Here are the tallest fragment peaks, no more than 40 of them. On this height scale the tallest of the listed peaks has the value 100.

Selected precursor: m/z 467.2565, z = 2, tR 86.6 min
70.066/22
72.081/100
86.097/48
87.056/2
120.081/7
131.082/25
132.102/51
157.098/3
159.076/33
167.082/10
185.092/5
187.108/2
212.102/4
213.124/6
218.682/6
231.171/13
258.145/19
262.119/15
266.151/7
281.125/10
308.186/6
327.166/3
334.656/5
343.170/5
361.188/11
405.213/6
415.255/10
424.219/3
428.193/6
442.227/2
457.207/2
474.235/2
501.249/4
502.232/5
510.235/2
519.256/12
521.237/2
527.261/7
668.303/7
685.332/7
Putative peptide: SAVFNPSVL
Match confidence: confident, 99%
Mods: none | Precursor mass error: +1.8 ppm | Intensity explained: 83% | Bond coverage: 6 of 8 | Protein's organism: Homo sapiens | Precursor neutral mass: 932.498 Da
Peak labels:
* 72.081 = immonium V
* 132.102 = y1+
* 86.097 = immonium L/I
* 159.076 = b2+
* 131.082 = a2+
* 70.066 = immonium P
* 258.145 = b3+
* 262.119 = int(FN)
* 231.171 = y2+
* 519.256 = b5+
* 361.188 = int(VFN)
* 167.082 = int(PS-H2O)
* 415.255 = y4+
* 685.332 = b7-H2O+
* 120.081 = immonium F
* 405.213 = b4+
* 185.092 = int(PS)
* 502.232 = b5-NH3+
* 212.102 = int(NP)
* 501.249 = b5-H2O+
* 157.098 = int(PS-CO)
* 87.056 = immonium N
* 187.108 = int(SV)

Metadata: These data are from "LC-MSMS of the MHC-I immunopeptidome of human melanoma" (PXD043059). The sample was sourced from Homo sapiens. Experimental condition: extract: MHC class I immunoprecipitated peptides. Digestion: none; peptides measured without protease treatment. The experiment used orbitrap as its mass spectrometer.